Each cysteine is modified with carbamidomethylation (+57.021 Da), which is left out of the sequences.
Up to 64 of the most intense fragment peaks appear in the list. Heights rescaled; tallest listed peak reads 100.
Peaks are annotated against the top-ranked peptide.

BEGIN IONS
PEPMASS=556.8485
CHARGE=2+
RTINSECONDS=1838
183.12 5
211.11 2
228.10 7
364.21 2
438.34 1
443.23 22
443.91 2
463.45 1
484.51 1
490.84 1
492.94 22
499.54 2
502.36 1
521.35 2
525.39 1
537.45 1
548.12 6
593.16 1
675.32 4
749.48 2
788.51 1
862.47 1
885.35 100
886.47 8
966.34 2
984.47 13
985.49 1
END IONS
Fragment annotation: 364.21 -> y3 +GCK; 675.32 -> y6 +IVV; 885.35 -> y8 +PI; 443.23 -> y8++; 984.47 -> y9 +V; 492.94 -> y9++; 228.10 -> b2 +KV; 749.48 -> b7; 886.47 -> y8 isotope; 985.49 -> y9 isotope
Candidates: {"KVPIIVVGCK": "99%"}
Modified residues: only the fixed ones; Calculated mass: 1111.6787 Da; Mass error: +3.3 ppm; Backbone bonds with an ion: 4 of 9; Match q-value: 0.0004; Residues whose order the peaks leave open: P3-I4, I5-V7, G8-K10

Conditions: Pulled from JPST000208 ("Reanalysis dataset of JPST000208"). The biological material was derived from Homo sapiens. enzyme=trypsin. The peptides were measured on LTQ Orbitrap Velos. Fragments were measured at unit resolution, so match them within 0.5 m/z.